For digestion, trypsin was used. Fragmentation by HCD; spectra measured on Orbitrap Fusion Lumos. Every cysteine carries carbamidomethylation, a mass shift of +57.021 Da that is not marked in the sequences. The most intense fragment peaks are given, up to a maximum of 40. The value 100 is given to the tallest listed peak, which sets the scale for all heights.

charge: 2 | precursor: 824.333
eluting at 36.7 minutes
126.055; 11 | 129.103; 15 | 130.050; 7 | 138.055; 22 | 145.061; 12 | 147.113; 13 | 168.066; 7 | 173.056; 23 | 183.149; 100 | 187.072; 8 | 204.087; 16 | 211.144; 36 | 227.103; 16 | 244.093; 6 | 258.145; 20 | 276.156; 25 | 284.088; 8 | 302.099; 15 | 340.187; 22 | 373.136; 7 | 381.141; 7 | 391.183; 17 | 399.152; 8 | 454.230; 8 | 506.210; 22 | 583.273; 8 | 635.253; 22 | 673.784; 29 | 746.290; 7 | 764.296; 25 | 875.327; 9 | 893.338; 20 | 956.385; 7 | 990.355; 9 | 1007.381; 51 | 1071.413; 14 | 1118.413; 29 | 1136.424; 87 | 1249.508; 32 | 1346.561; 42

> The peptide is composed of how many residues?
14 residues.

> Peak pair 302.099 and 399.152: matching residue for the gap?
The step is 97.053; proline (P) has residue mass 97.053 and matches it.

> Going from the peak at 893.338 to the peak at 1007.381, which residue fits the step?
They sit 114.043 apart, and that matches asparagine (N) (residue mass 114.043).

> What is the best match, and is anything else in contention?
{"DGEPIENEEEDDEK": 0.99}

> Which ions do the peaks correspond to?
y1-H2O 129.103
a2 145.061
y1 147.113
b2 173.056
int PI-CO 183.149
int GE 187.072
int PI 211.144
int EP 227.103
int EN 244.093
y2-H2O 258.145
y2 276.156
b3-H2O 284.088
b3 302.099
int EPI 340.187
int ENE 373.136
b4-H2O 381.141
y3 391.183
b4 399.152
int PIEN 454.230
y4 506.210
int PIENE 583.273
y5 635.253
y11++ 673.784
y6-H2O 746.290
y6 764.296
y7-H2O 875.327
y7 893.338
y8-NH3 990.355
y8 1007.381
y9-H2O 1118.413
y9 1136.424
y10 1249.508
y11 1346.561

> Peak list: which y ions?
y1, y2, y3, y4, y5, y6, y7, y8, y9, y10 and y11.

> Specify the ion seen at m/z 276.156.
m/z 276.156 is identified as y2, representing the last 2 residues (EK), charge 1+.

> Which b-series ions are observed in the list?
b2, b3 and b4.